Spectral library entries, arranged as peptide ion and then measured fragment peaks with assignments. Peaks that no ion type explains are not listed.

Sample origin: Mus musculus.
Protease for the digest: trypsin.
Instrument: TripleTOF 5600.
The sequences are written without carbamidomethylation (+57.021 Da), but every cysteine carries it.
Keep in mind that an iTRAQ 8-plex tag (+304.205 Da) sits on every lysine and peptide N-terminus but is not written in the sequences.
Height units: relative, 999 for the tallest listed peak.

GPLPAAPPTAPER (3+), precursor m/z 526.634
169.098 (I=181) int PA
175.117 (I=231) y1
305.210 (I=226) whole tag
362.231 (I=999) b1
384.185 (I=266) y3-17
384.201 (I=141) y7^2
401.211 (I=196) y3
472.246 (I=139) y4
544.370 (I=447) a3
572.367 (I=817) b3
573.298 (I=333) y5
670.351 (I=849) y6
740.461 (I=230) b5
767.405 (I=718) y7
811.498 (I=138) b6
909.478 (I=156) y9
Estimated confidence: very strong, 99%

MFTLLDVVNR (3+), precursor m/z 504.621
112.087 (I=176) Imm-R-17
305.211 (I=176) whole tag
436.258 (I=999) b1
487.305 (I=559) y4
555.330 (I=166) a2
583.313 (I=784) b2
602.331 (I=867) y5
656.375 (I=135) a3
666.355 (I=672) b3-18
684.369 (I=371) b3
715.406 (I=406) y6
779.454 (I=165) b4-18
797.450 (I=289) b4
828.480 (I=165) y7
929.531 (I=165) y8
Estimated confidence: very strong, 99%